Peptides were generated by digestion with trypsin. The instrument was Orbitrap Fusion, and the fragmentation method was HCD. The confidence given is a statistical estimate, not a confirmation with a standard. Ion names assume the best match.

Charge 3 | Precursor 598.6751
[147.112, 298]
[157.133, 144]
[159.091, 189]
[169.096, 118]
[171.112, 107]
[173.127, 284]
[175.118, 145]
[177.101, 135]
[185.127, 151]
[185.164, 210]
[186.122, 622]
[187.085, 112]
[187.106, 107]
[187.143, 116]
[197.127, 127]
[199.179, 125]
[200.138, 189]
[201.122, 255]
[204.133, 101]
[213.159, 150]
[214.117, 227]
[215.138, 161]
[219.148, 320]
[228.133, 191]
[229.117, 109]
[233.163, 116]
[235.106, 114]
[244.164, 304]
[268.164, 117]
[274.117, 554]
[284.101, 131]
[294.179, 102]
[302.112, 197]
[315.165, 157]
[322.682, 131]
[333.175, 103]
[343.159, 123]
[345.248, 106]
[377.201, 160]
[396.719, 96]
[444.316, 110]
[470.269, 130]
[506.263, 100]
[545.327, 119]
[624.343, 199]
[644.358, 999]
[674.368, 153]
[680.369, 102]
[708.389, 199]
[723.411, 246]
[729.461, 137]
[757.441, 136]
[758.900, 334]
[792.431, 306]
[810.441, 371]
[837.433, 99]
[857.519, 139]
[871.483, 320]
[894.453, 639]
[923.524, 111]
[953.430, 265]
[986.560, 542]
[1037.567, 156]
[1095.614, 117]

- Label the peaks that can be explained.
  147.112 y_1 +K, 377.201 y_3 +TE, 644.358 y_6 +PGI, 322.682 y_6²⁺, 757.441 y_7 +L, 871.483 y_8 +N, 186.122 b_2 +KG, 470.269 b_5 +VNA, 624.343 b_7 +PG, 723.411 b_8 +V, 810.441 b_9 +S, 923.524 b_10 +I, 1037.567 b_11 +N, 169.096 b_2-NH3, 268.164 b_3-NH3, 792.431 b_9-H2O, 396.719 b_9-H2O²⁺, 315.165 internal SIN

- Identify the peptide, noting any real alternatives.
  KGVNAPGVSINLPGITEK
Reliability: secure
Other possibilities: none

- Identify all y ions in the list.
  y1, y3, y6, y7 and y8.